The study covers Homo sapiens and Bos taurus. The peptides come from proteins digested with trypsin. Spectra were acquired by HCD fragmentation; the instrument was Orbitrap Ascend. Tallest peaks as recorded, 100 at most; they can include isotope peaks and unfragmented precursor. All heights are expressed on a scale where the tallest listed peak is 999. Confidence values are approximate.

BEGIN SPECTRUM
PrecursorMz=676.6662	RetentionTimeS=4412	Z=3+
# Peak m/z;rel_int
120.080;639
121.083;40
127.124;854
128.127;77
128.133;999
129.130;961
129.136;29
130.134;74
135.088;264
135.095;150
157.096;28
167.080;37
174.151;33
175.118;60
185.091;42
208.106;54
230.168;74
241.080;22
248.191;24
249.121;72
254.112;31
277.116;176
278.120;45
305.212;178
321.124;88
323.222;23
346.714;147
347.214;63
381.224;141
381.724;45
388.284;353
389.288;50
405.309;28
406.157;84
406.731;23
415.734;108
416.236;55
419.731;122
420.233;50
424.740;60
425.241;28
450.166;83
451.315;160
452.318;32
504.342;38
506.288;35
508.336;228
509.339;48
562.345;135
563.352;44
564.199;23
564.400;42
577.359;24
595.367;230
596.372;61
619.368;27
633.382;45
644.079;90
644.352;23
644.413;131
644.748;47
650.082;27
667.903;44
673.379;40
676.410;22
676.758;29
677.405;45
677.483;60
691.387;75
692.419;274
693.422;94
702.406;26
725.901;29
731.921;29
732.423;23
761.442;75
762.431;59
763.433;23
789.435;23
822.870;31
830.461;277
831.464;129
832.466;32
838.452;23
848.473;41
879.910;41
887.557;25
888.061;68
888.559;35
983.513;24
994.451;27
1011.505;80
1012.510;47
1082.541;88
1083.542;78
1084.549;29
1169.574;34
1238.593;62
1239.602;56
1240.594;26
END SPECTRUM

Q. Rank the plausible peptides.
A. [Acetyl]-MFEEK[TMTpro]ASS[Phospho]PSGK[TMTpro]
Chance of being right: 99%

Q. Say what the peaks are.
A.
128.133 → tag reporter
129.130 → tag reporter
127.124 → tag reporter
120.080 → imm. F
692.419 → y4
595.367 → y3
508.336 → y2
305.212 → intact tag
277.116 → int FE
451.315 → y1
346.714 → y4++
381.224 → y5-H3PO4++
562.345 → int EK[TMTpro]
693.422 → y4 isotope
321.124 → b2
1082.541 → b6
406.157 → int FEE
450.166 → b3
1011.505 → b5
1083.542 → b6 isotope
128.127 → tag reporter
691.387 → int EEK[TMTpro]
761.442 → y5-H3PO4
130.134 → tag reporter
249.121 → int FE-CO
347.214 → y4++ isotope
1238.593 → b8-H3PO4
596.372 → y3 isotope
424.740 → y6-H3PO4++
1239.602 → b8-H3PO4 isotope
509.339 → y2 isotope
1012.510 → b5 isotope
278.120 → int FE isotope
381.724 → y5-H3PO4++ isotope
633.382 → int EK[TMTpro]A
563.352 → int EK[TMTpro] isotope
185.091 → int PS
848.473 → y6-H3PO4
121.083 → imm. F isotope
673.379 → int EEK[TMTpro]-H2O
504.342 → int K[TMTpro]A
167.080 → int PS-H2O
1169.574 → b7
452.318 → y1 isotope
129.136 → tag reporter
1084.549 → b6 2nd isotope
157.096 → int PS-CO
425.241 → y6-H3PO4++ isotope
577.359 → y3-H2O
983.513 → a5
838.452 → int FEEK[TMTpro]

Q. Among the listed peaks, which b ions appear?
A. b2, b3, b5, b6 and b7.